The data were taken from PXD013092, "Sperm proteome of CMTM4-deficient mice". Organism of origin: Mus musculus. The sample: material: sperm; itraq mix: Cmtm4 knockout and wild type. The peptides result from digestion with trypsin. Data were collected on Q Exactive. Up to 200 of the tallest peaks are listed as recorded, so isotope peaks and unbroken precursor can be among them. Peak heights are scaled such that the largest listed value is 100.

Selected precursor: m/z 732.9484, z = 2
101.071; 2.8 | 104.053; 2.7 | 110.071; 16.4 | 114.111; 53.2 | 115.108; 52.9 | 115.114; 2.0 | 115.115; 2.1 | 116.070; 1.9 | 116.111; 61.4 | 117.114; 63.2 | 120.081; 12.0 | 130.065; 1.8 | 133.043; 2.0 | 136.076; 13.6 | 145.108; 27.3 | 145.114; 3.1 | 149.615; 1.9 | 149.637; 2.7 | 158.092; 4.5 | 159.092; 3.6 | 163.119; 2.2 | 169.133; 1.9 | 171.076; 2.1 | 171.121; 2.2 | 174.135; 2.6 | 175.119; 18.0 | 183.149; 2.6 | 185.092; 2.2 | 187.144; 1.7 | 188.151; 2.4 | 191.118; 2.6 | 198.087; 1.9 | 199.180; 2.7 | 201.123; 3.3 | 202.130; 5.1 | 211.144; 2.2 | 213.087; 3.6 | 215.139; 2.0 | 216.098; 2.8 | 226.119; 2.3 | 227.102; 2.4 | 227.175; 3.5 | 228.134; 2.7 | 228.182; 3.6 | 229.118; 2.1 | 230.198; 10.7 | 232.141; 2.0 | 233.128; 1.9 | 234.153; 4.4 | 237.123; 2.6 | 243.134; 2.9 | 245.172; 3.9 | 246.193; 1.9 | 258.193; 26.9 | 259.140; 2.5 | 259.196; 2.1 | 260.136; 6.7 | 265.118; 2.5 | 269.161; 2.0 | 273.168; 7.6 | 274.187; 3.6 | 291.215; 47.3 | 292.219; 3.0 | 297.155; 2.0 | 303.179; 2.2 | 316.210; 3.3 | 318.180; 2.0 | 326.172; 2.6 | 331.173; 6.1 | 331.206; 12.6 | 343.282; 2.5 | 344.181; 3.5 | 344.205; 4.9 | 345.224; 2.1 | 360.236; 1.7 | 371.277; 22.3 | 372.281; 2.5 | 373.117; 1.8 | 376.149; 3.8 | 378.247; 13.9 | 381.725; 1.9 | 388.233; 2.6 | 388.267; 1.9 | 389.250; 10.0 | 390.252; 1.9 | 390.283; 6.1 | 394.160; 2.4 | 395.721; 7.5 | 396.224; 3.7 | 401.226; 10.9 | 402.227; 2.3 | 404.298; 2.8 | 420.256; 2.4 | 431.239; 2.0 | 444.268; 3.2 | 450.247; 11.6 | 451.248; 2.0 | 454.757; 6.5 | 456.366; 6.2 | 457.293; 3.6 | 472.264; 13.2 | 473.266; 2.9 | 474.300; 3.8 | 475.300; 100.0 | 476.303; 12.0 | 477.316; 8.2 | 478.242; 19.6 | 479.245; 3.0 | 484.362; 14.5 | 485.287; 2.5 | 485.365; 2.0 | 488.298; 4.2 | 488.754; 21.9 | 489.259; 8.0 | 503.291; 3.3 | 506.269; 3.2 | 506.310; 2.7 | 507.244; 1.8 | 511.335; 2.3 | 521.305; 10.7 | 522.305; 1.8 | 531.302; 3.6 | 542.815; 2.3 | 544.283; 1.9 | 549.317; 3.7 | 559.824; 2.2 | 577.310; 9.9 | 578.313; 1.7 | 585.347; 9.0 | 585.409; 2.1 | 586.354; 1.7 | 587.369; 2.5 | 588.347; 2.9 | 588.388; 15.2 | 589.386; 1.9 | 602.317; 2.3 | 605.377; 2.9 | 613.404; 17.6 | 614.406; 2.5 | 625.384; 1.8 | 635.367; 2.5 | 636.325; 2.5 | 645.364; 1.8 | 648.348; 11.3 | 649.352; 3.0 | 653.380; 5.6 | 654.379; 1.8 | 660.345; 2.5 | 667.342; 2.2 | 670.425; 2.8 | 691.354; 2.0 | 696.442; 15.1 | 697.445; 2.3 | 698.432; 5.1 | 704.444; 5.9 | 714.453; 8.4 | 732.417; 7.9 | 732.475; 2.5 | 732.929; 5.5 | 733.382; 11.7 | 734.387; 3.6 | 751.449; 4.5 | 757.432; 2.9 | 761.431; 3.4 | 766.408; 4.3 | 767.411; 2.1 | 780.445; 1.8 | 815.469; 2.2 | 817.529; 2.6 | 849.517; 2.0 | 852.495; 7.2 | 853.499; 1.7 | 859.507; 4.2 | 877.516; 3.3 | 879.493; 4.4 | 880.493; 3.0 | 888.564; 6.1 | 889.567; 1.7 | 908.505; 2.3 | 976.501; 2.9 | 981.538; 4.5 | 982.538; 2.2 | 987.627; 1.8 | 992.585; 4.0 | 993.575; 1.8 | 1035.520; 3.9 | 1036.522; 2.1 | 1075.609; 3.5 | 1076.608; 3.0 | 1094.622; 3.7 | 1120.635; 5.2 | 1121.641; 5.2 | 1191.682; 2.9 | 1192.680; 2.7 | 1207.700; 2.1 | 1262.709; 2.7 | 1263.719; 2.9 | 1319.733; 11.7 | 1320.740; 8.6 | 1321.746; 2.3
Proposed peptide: [iTRAQ4plex]-LLLETYLPSK[iTRAQ4plex] [0.99]
Mods: an iTRAQ 4-plex tag on the N-terminus and an iTRAQ 4-plex tag on K10 | Formula: C64[13C]6H117N13[15N]2O18 | Precursor error: -1.4 ppm | Share of listed intensity explained: 53% | Bonds covered: 9 of 9 | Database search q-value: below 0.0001 | From protein: Nucleolar protein 56 (Nop56, Q9D6Z1) | Position in protein: 78-87 | Species: Mus musculus | Order not fixed by the main ion series: none
Fragment annotation:
- 114.111: reporter
- 115.108: reporter
- 115.114: reporter
- 115.115: reporter
- 116.111: reporter
- 117.114: reporter
- 136.076: immonium Y
- 145.108: cleaved tag
- 183.149: int LP-CO
- 185.092: int PS
- 199.180: int LL-CO
- 211.144: int LP
- 215.139: int LE-CO
- 227.175: int LL
- 230.198: a1
- 237.123: int TY-CO
- 243.134: int LE
- 258.193: b1
- 259.196: b1 M+1
- 265.118: int TY
- 274.187: y1-NH3
- 291.215: y1
- 292.219: y1 M+1
- 326.172: int LET-H2O
- 343.282: a2
- 344.181: int LET
- 360.236: y2-H2O
- 371.277: b2
- 372.281: b2 M+1
- 376.149: int ETY-H2O
- 378.247: y2
- 394.160: int ETY
- 456.366: a3
- 457.293: y3-H2O
- 475.300: y3
- 476.303: y3 M+1
- 484.362: b3
- 485.365: b3 M+1
- 507.244: int LETY
- 585.409: a4
- 588.388: y4
- 589.386: y4 M+1
- 613.404: b4
- 614.406: b4 M+1
- 696.442: b5-H2O
- 697.445: b5-H2O M+1
- 714.453: b5
- 751.449: y5
- 849.517: a6
- 852.495: y6
- 853.499: y6 M+1
- 859.507: b6-H2O
- 877.516: b6
- 981.538: y7
- 982.538: y7 M+1
- 1094.622: y8
- 1207.700: y9